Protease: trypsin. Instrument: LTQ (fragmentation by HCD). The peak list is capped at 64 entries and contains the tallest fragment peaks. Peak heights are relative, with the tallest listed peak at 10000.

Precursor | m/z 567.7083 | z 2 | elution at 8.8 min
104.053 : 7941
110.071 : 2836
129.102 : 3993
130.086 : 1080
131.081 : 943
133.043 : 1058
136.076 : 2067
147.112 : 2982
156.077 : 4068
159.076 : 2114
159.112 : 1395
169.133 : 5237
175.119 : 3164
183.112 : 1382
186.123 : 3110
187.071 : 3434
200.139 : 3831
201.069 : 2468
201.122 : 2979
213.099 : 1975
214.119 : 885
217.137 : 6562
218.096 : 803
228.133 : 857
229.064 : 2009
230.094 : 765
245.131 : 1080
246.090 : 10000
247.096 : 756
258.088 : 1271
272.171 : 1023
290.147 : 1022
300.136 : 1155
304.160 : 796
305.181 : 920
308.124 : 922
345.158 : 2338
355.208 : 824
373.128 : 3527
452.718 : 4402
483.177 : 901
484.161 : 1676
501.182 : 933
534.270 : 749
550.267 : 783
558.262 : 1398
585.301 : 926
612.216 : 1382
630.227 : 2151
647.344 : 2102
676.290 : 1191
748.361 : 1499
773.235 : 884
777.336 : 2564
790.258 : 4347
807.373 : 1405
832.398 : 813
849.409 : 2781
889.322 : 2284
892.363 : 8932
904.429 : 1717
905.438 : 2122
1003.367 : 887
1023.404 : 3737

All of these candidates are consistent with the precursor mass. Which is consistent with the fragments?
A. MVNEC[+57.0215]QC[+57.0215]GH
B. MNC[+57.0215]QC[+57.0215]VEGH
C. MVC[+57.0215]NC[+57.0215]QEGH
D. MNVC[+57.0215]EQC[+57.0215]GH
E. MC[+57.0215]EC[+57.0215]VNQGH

Which one? D, MNVC[+57.0215]EQC[+57.0215]GH.

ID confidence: 99%
What each peak is: 156.077 is y1, 213.099 is y2, 373.128 is y3, 501.182 is y4, 630.227 is y5, 790.258 is y6, 889.322 is y7, 1003.367 is y8, 246.090 is b2, 345.158 is b3, 483.177 is y4-18, 484.161 is y4-17, 612.216 is y5-18, 773.235 is y6-17, 229.064 is b2-17, 218.096 is a2, 104.053 is imm M, 110.071 is imm H, 133.043 is imm C(cam)